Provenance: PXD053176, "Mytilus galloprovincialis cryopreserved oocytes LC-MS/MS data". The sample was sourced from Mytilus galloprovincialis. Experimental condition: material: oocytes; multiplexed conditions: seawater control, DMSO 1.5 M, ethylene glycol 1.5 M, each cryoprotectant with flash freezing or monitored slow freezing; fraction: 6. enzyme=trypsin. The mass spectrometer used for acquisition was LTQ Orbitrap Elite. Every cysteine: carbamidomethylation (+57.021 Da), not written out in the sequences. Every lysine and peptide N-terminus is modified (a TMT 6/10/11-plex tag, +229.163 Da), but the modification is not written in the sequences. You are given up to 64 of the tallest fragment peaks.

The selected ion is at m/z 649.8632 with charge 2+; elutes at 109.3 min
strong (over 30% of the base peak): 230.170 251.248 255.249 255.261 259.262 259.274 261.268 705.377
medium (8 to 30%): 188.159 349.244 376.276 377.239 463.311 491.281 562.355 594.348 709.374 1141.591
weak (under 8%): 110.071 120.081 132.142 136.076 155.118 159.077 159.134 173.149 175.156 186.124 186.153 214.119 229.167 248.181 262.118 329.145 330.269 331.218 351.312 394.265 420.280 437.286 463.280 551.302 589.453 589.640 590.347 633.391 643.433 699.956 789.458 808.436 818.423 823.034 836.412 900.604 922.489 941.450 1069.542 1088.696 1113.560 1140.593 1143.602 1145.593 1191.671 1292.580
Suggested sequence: FNVDMSK
Reliability: 0.99
Chemical formula: C52[13C]8H97N11[15N]2O16S; Calculated mass: 1297.7106 Da; Precursor mass error: +1.0 ppm; Explained intensity: 30%; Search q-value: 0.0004; Neutral mass: 1297.712 Da; Stretches of unproven order: none
Fragment annotation: immonium F (120.081), cleaved tag (230.170), a1 (349.244), y1 (376.276), b1 (377.239), y2 (463.311), b2 (491.281), a3 (562.355), b3 (590.347), y3 (594.348), b4 (705.377), y4 (709.374), y5 (808.436), b5 (836.412), y6 (922.489)